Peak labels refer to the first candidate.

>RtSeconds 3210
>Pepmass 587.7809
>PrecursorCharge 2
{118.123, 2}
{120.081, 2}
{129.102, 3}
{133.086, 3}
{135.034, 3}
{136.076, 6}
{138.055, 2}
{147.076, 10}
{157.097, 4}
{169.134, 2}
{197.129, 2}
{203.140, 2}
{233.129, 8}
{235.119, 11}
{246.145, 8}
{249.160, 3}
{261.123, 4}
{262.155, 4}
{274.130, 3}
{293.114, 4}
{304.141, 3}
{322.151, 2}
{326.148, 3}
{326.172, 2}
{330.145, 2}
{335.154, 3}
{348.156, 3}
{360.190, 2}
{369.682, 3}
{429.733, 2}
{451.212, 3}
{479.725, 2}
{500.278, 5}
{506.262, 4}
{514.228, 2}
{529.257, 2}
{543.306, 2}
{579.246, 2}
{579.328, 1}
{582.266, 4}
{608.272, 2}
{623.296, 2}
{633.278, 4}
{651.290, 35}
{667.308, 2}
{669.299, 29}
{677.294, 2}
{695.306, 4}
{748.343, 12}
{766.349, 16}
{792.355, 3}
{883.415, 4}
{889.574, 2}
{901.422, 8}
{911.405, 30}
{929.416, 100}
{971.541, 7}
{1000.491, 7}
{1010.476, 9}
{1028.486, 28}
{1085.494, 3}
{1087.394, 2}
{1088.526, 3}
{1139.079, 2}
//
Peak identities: internal VG-CO (129.102), imm(Y) (136.076), y2 (147.076), internal VG (157.097), internal PY-CO (233.129), b2 (235.119), y3 (246.145), internal PY (261.123), b3-H2O (304.141), b3 (322.151), b6-H2O^2 (326.148), internal SPY-H2O (330.145), b6^2 (335.154), internal SPY (348.156), internal PYV (360.190), y5 (506.262), b5 (582.266), internal PYSPY (608.272), b6-H2O (651.290), b6 (669.299), b7-H2O (748.343), b7 (766.349), a8 (901.422), b8-H2O (911.405), b8 (929.416), a9 (1000.491), b9-H2O (1010.476), b9 (1028.486)
Sequence: HPSPYSPYVGA
ID confidence: 0.99
Formula: C55H75N13O16; Precursor mass error: +1.5 ppm; Matched intensity: 79%; Protein match: Transcription factor GATA-6 (GATA6, Q92908); Measured neutral mass: 1173.547 Da; Order not shown by the fragments: H1-P2, P4-Y5, G10-A11

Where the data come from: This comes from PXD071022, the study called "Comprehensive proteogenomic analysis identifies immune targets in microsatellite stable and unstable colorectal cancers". Source organism: Homo sapiens. The sample: material: primary tumor tissue (large intestine); clinical group: mucinous adenocarcinoma; extract: HLA class I peptides (W6/32 immunoprecipitation). No digest: the peptides were measured without adding a protease. MS instrument: Orbitrap Ascend.